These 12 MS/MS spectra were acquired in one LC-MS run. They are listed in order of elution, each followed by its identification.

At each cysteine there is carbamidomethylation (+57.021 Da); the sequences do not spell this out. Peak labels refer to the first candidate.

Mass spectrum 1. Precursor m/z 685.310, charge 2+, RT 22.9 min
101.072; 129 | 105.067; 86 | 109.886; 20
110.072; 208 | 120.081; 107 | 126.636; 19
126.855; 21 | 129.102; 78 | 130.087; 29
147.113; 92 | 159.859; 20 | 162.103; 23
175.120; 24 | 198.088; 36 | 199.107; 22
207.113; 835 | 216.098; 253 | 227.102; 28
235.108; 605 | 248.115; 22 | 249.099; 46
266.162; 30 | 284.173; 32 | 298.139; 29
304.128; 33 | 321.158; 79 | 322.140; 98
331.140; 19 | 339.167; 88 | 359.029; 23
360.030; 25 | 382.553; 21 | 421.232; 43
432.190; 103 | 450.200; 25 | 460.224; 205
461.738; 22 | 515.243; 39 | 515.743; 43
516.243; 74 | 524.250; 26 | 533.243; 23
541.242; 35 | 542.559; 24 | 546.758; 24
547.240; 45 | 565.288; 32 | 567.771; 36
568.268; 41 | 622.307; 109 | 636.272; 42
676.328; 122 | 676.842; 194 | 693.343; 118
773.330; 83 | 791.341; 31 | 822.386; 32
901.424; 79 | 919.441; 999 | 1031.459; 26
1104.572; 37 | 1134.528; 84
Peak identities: 147.113: y1 +K, 284.173: y2 +H, 421.232: y3 +H, 565.288: y5 +GS, 622.307: y6 +G, 693.343: y7 +A, 822.386: y8 +E, 919.441: y9 +P, 460.224: y9++, 524.250: y10++ +Q, 1134.528: y11 +S, 567.771: y11++, 235.108: b2 +SF, 322.140: b3 +S, 450.200: b4 +Q, 129.102: y1-H2O, 130.087: y1-NH3, 266.162: y2-H2O, 901.424: y9-H2O, 515.243: y10-H2O++, 515.743: y10-NH3++, 304.128: b3-H2O, 432.190: b4-H2O, 207.113: a2, 198.088: int(SQ-H2O), 199.107: int(PE-CO), 216.098: int(SQ), 227.102: int(PE), 298.139: int(PEA), 101.072: imm(Q), 110.072: imm(H), 120.081: imm(F), 516.243: y10-NH3++ isotope, 568.268: y11++ isotope
Candidate: SFSQPEAGGSHHK with an M+1 precursor
Match probability: 90%

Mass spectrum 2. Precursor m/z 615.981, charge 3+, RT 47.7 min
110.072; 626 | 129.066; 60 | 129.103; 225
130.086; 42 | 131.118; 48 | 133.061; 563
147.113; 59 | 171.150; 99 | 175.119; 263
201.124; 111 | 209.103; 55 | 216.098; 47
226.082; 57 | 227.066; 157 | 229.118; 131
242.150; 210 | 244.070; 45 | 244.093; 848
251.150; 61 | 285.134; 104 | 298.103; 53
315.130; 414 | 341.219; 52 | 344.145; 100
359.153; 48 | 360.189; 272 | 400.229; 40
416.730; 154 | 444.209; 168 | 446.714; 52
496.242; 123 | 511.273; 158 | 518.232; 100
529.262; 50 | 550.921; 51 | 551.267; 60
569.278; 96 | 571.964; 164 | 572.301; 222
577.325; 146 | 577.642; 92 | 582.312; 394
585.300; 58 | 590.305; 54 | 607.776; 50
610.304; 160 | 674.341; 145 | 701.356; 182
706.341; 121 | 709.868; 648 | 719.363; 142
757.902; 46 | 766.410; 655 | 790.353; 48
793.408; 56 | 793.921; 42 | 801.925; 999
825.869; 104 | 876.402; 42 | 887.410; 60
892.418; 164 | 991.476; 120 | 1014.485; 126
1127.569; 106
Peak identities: 175.119: y1 +R, 511.273: y4 +QHA, 582.312: y5 +A, 719.363: y6 +H, 360.189: y6++, 416.730: y7++ +L, 674.341: y11++, 709.868: y12++ +A, 766.410: y13++ +I, 801.925: y14++ +A, 577.642: y15+++ +Q, 244.093: b2 +DQ, 315.130: b3 +A, 1014.485: b9, 1127.569: b10 +L, 701.356: y12-NH3++, 757.902: y13-NH3++, 793.408: y14-NH3++, 226.082: b2-H2O, 227.066: b2-NH3, 298.103: b3-NH3, 216.098: a2, 610.304: prec-NH3+++, 209.103: int(HA), 251.150: int(LH), 110.072: imm(H)
Candidate: DQAIATREELHAQHAR
Match probability: 99%

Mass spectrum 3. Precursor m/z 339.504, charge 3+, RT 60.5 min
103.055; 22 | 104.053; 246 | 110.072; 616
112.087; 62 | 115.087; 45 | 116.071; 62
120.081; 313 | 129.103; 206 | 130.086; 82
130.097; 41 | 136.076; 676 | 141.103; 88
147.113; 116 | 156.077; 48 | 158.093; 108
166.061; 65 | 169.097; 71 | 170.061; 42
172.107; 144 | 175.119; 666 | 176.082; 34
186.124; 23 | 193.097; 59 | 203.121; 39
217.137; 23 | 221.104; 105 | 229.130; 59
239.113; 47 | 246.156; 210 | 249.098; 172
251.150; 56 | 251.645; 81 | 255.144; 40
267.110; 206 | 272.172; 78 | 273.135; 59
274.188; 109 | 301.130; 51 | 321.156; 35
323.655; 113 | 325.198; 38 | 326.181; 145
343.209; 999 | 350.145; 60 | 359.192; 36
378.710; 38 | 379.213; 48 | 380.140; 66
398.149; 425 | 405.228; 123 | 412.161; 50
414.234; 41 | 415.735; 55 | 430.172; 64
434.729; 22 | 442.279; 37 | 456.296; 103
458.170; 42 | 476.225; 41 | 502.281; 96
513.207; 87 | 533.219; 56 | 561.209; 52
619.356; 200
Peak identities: 175.119: y1 +R, 246.156: y2 +A, 343.209: y3 +P, 172.107: y3++, 456.296: y4 +L, 619.356: y5 +Y, 378.710: y6++ +H, 398.149: b3 +MEH, 561.209: b4 +Y, 158.093: y1-NH3, 229.130: y2-NH3, 325.198: y3-H2O, 326.181: y3-NH3, 380.140: b3-H2O, 533.219: a4, 141.103: int(PA-CO), 169.097: int(PA), 239.113: int(EH-CO), 249.098: int(EH-H2O), 267.110: int(EH), 273.135: int(HY-CO), 301.130: int(HY), 412.161: int(EHY-H2O), 430.172: int(EHY), 104.053: imm(M), 110.072: imm(H), 112.087: imm(R-NH3), 136.076: imm(Y)
Candidate: MEHYLPAR
Match probability: 99%

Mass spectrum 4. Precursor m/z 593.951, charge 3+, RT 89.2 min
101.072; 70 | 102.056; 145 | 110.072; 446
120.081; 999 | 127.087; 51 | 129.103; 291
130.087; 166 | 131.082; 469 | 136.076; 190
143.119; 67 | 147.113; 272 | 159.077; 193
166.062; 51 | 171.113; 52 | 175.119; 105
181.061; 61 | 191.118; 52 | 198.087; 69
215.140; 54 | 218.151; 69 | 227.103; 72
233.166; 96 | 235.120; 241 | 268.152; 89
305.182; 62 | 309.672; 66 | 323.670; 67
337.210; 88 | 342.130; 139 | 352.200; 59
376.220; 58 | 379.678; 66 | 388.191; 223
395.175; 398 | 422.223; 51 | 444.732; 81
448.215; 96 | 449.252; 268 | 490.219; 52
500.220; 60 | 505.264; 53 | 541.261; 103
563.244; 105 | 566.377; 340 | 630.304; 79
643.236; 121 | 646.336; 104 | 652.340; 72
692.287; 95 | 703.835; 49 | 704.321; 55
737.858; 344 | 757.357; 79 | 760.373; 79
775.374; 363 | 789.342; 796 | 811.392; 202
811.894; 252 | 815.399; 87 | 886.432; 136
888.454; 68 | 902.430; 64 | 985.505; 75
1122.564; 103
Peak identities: 147.113: y1 +K, 218.151: y2 +A, 305.182: y3 +S, 376.220: y4 +A, 505.264: y5 +E, 652.340: y6 +F, 815.399: y7 +Y, 886.432: y8 +A, 985.505: y9 +V, 1122.564: y10 +H, 630.304: y11++ +H, 737.858: y14++ +GAS, 811.392: y15++ +F, 541.261: y15+++, 159.077: b2 +SA, 129.103: y1-H2O, 130.087: y1-NH3, 131.082: a2, 143.119: int(VA-CO), 171.113: int(VA), 102.056: imm(E), 110.072: imm(H), 120.081: imm(F), 136.076: imm(Y), 811.894: y15++ isotope
Candidate: SAFGASHHVAYFEASAK
Match probability: 99%

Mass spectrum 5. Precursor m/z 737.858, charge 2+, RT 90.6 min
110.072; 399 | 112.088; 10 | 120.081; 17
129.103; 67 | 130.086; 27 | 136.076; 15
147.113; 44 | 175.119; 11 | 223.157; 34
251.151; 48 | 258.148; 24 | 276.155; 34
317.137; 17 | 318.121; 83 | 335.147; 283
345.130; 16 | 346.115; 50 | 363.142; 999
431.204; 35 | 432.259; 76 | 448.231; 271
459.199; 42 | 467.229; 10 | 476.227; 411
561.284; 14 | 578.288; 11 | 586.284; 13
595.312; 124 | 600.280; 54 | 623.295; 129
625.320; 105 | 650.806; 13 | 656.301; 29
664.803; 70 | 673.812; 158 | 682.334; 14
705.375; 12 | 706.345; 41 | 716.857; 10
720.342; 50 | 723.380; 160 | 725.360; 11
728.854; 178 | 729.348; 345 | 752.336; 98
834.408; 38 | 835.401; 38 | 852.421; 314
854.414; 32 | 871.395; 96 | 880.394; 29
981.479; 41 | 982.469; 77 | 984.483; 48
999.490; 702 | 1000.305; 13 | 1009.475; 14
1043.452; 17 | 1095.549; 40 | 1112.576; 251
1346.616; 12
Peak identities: 147.113: y1 +K, 276.155: y2 +E, 432.259: y3 +R, 723.380: y5 +QY, 852.421: y6 +E, 999.490: y7 +F, 1112.576: y8 +L, 625.320: y9++ +H, 682.334: y10++ +N, 363.142: b3 +[-17.0265]-QNH, 476.227: b4 +L, 623.295: b5 +F, 752.336: b6 +E, 880.394: b7 +Q, 1043.452: b8 +Y, 600.280: b9++ +R, 664.803: b10++ +E, 129.103: y1-H2O, 130.086: y1-NH3, 258.148: y2-H2O, 578.288: y4-NH3, 705.375: y5-H2O, 706.345: y5-NH3, 834.408: y6-H2O, 835.401: y6-NH3, 981.479: y7-H2O, 982.469: y7-NH3, 1095.549: y8-NH3, 345.130: b3-H2O, 346.115: b3-NH3, 459.199: b4-NH3, 335.147: a3, 448.231: a4, 728.854: prec-H2O++, 729.348: prec-NH3++, 223.157: int(HL-CO), 251.151: int(HL), 110.072: imm(H), 112.088: imm(R-NH3), 120.081: imm(F), 136.076: imm(Y)
Candidate: [-17.0265]-QNHLFEQYREK
Match probability: 99%

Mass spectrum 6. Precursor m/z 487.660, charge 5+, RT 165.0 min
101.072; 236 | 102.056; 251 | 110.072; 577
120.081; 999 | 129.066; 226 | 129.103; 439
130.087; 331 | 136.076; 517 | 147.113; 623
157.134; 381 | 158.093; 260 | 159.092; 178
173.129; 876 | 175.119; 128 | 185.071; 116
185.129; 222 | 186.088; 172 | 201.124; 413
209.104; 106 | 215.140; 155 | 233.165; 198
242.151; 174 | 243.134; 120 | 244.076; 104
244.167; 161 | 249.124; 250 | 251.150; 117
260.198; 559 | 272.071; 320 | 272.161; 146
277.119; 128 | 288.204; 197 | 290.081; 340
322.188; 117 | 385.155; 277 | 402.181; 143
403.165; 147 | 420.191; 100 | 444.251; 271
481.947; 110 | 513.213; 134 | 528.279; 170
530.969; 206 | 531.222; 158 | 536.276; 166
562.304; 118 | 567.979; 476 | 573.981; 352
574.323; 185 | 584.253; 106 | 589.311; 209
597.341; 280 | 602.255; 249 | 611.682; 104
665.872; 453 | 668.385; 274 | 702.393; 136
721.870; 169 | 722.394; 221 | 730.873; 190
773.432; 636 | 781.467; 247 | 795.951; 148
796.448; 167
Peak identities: 147.113: y1 +K, 260.198: y2 +I, 668.385: y5 +HRD, 781.467: y6 +I, 597.341: y10++, 665.872: y11++ +H, 444.251: y11+++, 481.947: y12+++ +L, 795.951: y13++ +F, 530.969: y13+++, 573.981: y14+++ +E, 611.682: y15+++ +L, 290.081: b2 +EC, 403.165: b3 +L, 531.222: b4 +Q, 602.255: b5 +A, 129.103: y1-H2O, 130.087: y1-NH3, 272.071: b2-H2O, 385.155: b3-H2O, 513.213: b4-H2O, 584.253: b5-H2O, 102.056: a1, 157.134: int(AL-CO), 158.093: int(AN-CO), 185.129: int(AL), 186.088: int(AN), 209.104: int(HA), 215.140: int(LE-CO), 242.151: int(LQ), 243.134: int(LE), 249.124: int(EF-CO), 251.150: int(LH), 277.119: int(EF), 322.188: int(LHA), 402.181: int(CLQ), 101.072: imm(Q), 110.072: imm(H), 120.081: imm(F), 796.448: y13++ isotope
Candidate: ECLQALEFLHANQVIHRDIK
Match probability: 99%

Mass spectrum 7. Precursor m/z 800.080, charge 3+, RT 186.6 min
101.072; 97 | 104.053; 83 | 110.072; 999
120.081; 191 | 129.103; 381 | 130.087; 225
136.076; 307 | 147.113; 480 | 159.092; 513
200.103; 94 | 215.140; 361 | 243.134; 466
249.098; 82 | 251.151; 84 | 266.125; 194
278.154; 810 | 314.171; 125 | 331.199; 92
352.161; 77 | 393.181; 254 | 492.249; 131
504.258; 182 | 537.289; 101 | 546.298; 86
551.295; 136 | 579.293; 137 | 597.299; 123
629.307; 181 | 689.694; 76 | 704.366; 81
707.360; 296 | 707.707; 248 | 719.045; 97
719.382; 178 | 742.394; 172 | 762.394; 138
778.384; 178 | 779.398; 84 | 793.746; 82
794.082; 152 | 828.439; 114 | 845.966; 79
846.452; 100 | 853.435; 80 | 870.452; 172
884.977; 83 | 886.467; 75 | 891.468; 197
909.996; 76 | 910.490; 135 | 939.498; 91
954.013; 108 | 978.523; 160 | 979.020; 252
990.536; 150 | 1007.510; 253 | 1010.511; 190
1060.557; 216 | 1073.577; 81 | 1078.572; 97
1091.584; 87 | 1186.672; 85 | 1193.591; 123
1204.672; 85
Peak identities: 147.113: y1 +K, 278.154: y2 +M, 393.181: y3 +D, 492.249: y4 +V, 629.307: y5 +H, 742.394: y6 +L, 870.452: y7 +Q, 1007.510: y8 +H, 504.258: y8++, 1193.591: y9 +W, 597.299: y9++, 704.366: y11++ +TL, 845.966: y14++ +ALV, 909.996: y15++ +Q, 978.523: y16++ +H, 719.045: y18+++ +AQ, 243.134: b2 +LE, 314.171: b3 +A, 579.293: b5 +QH, 778.384: b7 +QA, 891.468: b8 +L, 990.536: b9 +V, 1091.584: b10 +T, 546.298: b10++, 1204.672: b11 +L, 828.439: b14++ +WHQ, 884.977: b15++ +L, 1060.557: b18++ +HVD, 129.103: y1-H2O, 130.087: y1-NH3, 853.435: y7-NH3, 1073.577: b10-H2O, 537.289: b10-H2O++, 1186.672: b11-H2O, 215.140: a2, 551.295: a5, 793.746: prec-H2O+++, 794.082: prec-NH3+++, 200.103: int(AQ), 251.151: int(LH), 266.125: int(QH), 352.161: int(HVD), 101.072: imm(Q), 104.053: imm(M), 110.072: imm(H), 159.092: imm(W), 719.382: y18+++ isotope, 910.490: y15++ isotope, 979.020: y16++ isotope
Candidate: LEAQHQALVTLWHQLHVDMK with an M+1 precursor
Match probability: 90%

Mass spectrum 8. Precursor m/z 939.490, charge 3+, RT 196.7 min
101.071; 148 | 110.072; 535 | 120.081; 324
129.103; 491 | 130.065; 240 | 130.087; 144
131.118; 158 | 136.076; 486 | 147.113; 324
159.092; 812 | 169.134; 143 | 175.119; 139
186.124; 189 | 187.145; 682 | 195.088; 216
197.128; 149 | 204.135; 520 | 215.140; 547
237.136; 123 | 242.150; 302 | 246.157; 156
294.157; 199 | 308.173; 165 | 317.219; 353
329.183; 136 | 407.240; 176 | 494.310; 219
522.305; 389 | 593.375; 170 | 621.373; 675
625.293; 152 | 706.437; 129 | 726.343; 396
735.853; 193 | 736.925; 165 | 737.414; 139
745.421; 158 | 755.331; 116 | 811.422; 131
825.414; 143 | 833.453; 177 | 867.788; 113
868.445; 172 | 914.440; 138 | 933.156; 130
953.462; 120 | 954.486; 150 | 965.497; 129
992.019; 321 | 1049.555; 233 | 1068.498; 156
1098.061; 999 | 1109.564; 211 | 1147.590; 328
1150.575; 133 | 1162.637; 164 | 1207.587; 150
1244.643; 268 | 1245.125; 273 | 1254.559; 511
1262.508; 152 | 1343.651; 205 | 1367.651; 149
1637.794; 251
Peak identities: 147.113: y1 +K, 204.135: y2 +G, 317.219: y3 +L, 745.421: y8, 965.497: y10 +GY, 1109.564: y12 +GS, 1343.651: y14 +SF, 992.019: y19++, 1098.061: y21++ +PD, 1147.590: y22++ +V, 1244.643: y24++ +GH, 867.788: y25+++ +I, 215.140: b2 +TL, 522.305: b5 +IGH, 621.373: b6 +V, 833.453: b8 +PD, 129.103: y1-H2O, 130.087: y1-NH3, 186.124: y2-H2O, 197.128: b2-H2O, 187.145: a2, 494.310: a5, 593.375: a6, 933.156: prec-H2O+++, 195.088: int(GH), 237.136: int(HV), 294.157: int(GHV), 308.173: int(IGH), 407.240: int(IGHV), 101.071: imm(Q), 110.072: imm(H), 120.081: imm(F), 136.076: imm(Y)
Candidate: TLIGHVPDQREIISFGSGYGGNSLLGK with an M+1 precursor
Match probability: 90%

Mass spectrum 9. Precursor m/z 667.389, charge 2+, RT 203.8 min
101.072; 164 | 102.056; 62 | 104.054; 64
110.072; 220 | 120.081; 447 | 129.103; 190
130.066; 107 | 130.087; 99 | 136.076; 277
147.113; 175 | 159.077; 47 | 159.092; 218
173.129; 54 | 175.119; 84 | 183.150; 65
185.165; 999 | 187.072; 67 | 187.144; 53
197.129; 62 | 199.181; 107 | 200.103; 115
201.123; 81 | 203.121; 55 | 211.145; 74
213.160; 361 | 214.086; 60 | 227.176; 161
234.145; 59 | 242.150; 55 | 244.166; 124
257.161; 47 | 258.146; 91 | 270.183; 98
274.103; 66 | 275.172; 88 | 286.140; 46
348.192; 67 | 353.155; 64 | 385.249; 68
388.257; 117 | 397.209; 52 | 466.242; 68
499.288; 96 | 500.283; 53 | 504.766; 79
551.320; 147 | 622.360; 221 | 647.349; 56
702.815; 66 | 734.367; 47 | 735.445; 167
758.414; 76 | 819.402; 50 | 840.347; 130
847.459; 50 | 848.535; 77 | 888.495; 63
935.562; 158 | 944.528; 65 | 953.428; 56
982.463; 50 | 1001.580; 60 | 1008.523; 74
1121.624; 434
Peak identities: 147.113: y1 +K, 275.172: y2 +Q, 388.257: y3 +L, 551.320: y4 +Y, 622.360: y5 +A, 735.445: y6 +I, 848.535: y7 +I, 935.562: y8 +S, 1121.624: y10 +GQ[+0.9840], 213.160: b2 +LV, 270.183: b3 +G, 129.103: y1-H2O, 130.087: y1-NH3, 257.161: y2-H2O, 258.146: y2-NH3, 185.165: a2, 159.077: int(GQ[+0.9840]-CO), 173.129: int(SI-CO), 187.072: int(GQ[+0.9840]), 199.181: int(II-CO), 201.123: int(SI), 227.176: int(II), 242.150: int(LQ), 274.103: int(GQ[+0.9840]S), 286.140: int(VGQ[+0.9840]), 348.192: int(IAY), 385.249: int(SIIA), 101.072: imm(Q), 136.076: imm(Y)
Candidate: LVGQ[+0.9840]SIIAYLQK
Match probability: 99%

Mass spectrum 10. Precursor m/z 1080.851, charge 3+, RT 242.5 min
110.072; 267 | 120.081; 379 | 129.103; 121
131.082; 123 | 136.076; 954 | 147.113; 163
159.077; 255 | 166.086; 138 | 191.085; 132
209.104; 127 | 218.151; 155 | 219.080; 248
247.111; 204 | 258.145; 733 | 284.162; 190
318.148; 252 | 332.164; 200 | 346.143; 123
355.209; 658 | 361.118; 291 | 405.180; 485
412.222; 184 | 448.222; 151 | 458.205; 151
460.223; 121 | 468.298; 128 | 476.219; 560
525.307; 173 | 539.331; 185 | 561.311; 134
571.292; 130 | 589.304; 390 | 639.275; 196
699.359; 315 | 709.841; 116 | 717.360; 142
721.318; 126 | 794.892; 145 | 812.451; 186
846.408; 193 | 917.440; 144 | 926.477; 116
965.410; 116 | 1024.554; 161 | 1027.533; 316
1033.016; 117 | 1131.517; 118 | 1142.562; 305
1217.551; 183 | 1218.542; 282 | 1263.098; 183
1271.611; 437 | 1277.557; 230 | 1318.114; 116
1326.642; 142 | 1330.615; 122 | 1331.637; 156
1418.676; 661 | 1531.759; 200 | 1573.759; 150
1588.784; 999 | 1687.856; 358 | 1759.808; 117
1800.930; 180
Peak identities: 147.113: y1 +K, 218.151: y2 +A, 355.209: y3 +H, 468.298: y4 +I, 539.331: y5 +A, 699.359: y6 +C, 812.451: y7 +L, 926.477: y8 +N, 1027.533: y9 +T, 1142.562: y10 +D, 1271.611: y11 +E, 1418.676: y12 +F, 709.841: y12++, 1531.759: y13 +L, 1588.784: y14 +G, 794.892: y14++, 1687.856: y15 +V, 1800.930: y16 +L, 1326.642: y23++, 159.077: b2 +SA, 258.145: b3 +V, 405.180: b4 +M[+15.9949], 476.219: b5 +A, 589.304: b6 +L, 717.360: b7 +Q, 846.408: b8 +E, 917.440: b9 +A, 1277.557: b12 +CEA, 129.103: y1-H2O, 1318.114: y23-NH3++, 412.222: b5-CH4SO, 458.205: b5-H2O, 525.307: b6-CH4SO, 571.292: b6-H2O, 131.082: a2, 448.222: a5, 561.311: a6, 191.085: int(M[+15.9949]A-CO), 209.104: int(HA), 219.080: int(M[+15.9949]A), 247.111: int(VM[+15.9949]), 318.148: int(AVM[+15.9949]), 332.164: int(M[+15.9949]AL), 361.118: int(EAC), 460.223: int(M[+15.9949]ALQ), 110.072: imm(H), 120.081: imm(F), 136.076: imm(Y)
Candidate: SAVM[+15.9949]ALQEACEAYLVGLFEDTNLCAIHAK
Match probability: 99%

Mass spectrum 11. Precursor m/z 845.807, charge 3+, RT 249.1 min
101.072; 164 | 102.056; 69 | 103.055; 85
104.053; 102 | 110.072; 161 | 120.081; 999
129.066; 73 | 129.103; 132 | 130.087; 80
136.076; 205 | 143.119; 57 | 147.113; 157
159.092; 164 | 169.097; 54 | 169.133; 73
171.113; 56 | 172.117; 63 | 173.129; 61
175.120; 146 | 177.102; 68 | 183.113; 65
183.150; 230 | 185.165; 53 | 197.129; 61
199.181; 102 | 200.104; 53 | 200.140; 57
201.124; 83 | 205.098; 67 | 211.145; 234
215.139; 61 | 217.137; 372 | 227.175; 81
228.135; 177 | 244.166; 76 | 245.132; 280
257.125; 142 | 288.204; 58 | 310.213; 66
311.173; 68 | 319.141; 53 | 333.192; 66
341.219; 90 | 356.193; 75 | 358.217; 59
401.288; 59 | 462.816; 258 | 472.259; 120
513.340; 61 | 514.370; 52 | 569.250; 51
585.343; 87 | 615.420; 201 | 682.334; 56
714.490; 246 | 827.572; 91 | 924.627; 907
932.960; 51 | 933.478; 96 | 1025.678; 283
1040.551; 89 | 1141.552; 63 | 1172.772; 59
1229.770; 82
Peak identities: 175.120: y1 +R, 288.204: y2 +L, 401.288: y3 +L, 514.370: y4 +L, 615.420: y5 +T, 714.490: y6 +V, 827.572: y7 +L, 924.627: y8 +P, 462.816: y8++, 1025.678: y9 +T, 513.340: y9++, 1229.770: y11 +GF, 245.132: b2 +MI, 358.217: b3 +L, 472.259: b4 +N, 585.343: b5 +L, 217.137: a2, 173.129: int(VT-CO), 177.102: int(GF-CO), 183.113: int(VT-H2O), 183.150: int(PL-CO), 197.129: int(LT-H2O), 199.181: int(IL-CO), 200.140: int(LN-CO), 201.124: int(VT), 205.098: int(GF), 211.145: int(PL), 215.139: int(LT), 227.175: int(IL), 228.135: int(LN), 310.213: int(PLV), 319.141: int(GFN), 341.219: int(ILN), 101.072: imm(Q), 104.053: imm(M), 120.081: imm(F)
Candidate: MILNLTQSSGFNGFTPLVTLLLR
Match probability: 99%

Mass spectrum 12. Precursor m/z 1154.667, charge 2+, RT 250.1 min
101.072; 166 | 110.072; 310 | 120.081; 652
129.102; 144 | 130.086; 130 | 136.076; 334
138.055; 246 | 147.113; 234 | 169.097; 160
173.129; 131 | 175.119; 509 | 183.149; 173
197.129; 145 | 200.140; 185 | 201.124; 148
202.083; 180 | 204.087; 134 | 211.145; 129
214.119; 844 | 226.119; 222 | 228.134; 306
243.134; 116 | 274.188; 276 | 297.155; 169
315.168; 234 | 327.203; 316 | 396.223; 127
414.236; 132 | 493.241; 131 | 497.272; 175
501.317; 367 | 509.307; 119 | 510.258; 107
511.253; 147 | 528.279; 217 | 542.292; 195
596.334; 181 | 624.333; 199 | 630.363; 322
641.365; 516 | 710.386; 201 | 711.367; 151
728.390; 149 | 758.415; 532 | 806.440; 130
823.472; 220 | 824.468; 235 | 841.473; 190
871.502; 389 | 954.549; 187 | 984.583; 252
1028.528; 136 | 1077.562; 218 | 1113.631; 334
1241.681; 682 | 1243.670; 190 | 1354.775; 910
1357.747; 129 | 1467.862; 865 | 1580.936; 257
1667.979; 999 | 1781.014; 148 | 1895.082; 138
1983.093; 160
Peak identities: 175.119: y1 +R, 274.188: y2 +V, 501.317: y4 +NI, 630.363: y5 +E, 758.415: y6 +Q, 871.502: y7 +L, 984.583: y8 +L, 1113.631: y9 +E, 1241.681: y10 +Q, 1354.775: y11 +I, 1467.862: y12 +I, 1580.936: y13 +I, 1667.979: y14 +S, 1895.082: y16 +NI, 214.119: b2 +VN, 327.203: b3 +I, 414.236: b4 +S, 528.279: b5 +N, 641.365: b6 +I, 728.390: b7 +S, 841.473: b8 +I, 954.549: b9 +I, 396.223: b4-H2O, 511.253: b5-NH3, 624.333: b6-NH3, 710.386: b7-H2O, 711.367: b7-NH3, 823.472: b8-H2O, 173.129: int(IS-CO), 200.140: int(NI-CO), 201.124: int(IS), 202.083: int(SN), 228.134: int(NI), 243.134: int(EL), 297.155: int(NIS-H2O), 315.168: int(NIS), 101.072: imm(Q)
Candidate: VNISNISIIIQELLQENIVR
Match probability: 99%

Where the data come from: Sample from Homo sapiens. Sample details: material: cells; extract: HLA class I bound peptides (immunoprecipitation); fraction: SCX fraction 3. Fragmentation | HCD.